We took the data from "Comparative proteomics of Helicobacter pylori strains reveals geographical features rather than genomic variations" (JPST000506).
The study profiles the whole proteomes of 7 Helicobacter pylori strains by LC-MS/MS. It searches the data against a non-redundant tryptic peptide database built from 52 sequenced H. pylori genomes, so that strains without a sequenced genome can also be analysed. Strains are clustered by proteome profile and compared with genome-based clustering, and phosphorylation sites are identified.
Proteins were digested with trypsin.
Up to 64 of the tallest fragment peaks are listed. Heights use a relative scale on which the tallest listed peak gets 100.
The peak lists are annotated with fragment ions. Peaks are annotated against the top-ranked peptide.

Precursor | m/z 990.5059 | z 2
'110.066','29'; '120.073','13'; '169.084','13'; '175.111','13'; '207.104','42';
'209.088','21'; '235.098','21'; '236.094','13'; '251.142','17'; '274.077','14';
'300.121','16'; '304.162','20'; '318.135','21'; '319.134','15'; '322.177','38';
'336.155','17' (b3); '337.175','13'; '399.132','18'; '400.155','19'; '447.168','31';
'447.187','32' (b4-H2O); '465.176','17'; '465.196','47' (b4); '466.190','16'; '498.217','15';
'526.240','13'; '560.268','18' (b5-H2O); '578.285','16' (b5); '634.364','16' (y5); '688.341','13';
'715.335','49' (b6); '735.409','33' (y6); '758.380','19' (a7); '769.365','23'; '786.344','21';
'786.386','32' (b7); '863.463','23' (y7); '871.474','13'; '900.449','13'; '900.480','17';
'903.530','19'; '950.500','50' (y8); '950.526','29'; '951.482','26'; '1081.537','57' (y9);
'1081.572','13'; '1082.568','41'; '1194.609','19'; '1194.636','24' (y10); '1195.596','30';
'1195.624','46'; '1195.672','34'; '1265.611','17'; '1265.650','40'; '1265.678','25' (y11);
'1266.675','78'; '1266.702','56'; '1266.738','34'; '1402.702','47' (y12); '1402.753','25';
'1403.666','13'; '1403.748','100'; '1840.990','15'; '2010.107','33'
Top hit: SFTEIHALMSQTAQLFR
How sure: weak, 50%
Could also be: SFTEIHALMSQTAQIFR (weak, 50%)
The sequence fits with Ile and with Leu.
Measured neutral mass: 1978.997 Da